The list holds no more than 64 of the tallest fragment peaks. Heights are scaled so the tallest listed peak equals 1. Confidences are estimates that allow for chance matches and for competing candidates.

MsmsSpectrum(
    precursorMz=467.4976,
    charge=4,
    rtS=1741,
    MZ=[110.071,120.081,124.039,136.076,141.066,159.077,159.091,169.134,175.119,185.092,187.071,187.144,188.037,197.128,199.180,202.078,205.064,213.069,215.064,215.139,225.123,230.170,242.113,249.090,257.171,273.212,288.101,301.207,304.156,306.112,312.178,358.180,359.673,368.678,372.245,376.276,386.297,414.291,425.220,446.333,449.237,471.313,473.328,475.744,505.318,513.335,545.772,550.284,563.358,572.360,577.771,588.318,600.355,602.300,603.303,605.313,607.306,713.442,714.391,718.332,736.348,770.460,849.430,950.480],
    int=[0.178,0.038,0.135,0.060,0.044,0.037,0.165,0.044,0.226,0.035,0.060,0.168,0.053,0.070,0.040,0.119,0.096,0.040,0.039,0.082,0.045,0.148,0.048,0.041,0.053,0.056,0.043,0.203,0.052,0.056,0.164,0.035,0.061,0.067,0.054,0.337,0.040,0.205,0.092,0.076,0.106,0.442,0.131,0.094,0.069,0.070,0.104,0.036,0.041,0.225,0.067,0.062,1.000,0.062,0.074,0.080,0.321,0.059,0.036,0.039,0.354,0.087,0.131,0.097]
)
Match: (tmt)-ALGELGM(ox)TLEGTHHR [0.99]
Theoretical neutral mass: 1865.9621 Da; Matched intensity: 73%; Bond coverage: 14 of 14; Observed mass: 1865.961 Da; Residues whose order the peaks leave open: none
Identified fragments: 175.119 -> y(1), 312.178 -> y(2), 449.237 -> y(3), 225.123 -> y(3)(2+), 550.284 -> y(4), 607.306 -> y(5), 304.156 -> y(5)(2+), 736.348 -> y(6), 368.678 -> y(6)(2+), 849.430 -> y(7), 425.220 -> y(7)(2+), 950.480 -> y(8), 475.744 -> y(8)(2+), 577.771 -> y(10)(2+), 301.207 -> b(1), 414.291 -> b(2), 471.313 -> b(3), 600.355 -> b(4), 713.442 -> b(5), 770.460 -> b(6), 718.332 -> y(6)-H2O, 359.673 -> y(6)-H2O(2+), 545.772 -> y(10)-CH4SO(2+), 273.212 -> a(1), 386.297 -> a(2), 572.360 -> a(4), 141.066 -> internal-GT-H2O, 159.077 -> internal-GT, 187.071 -> internal-GE, 187.144 -> internal-TL-CO, 197.128 -> internal-TL-H2O, 205.064 -> internal-GM(ox), 215.139 -> internal-TL, 249.090 -> internal-M(ox)T, 288.101 -> internal-GM(ox)T-H2O, 306.112 -> internal-GM(ox)T, 110.071 -> immonium H, 230.170 -> whole tag

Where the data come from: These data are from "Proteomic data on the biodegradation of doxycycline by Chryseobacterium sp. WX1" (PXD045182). The analysed material came from Chryseobacterium sp. P567. Experimental condition: strain: WX1; material: cells; time: 24 h; medium: doxycycline degradation medium. Enzyme: trypsin. The instrument in this experiment was Orbitrap Exploris 480; ions were fragmented by HCD.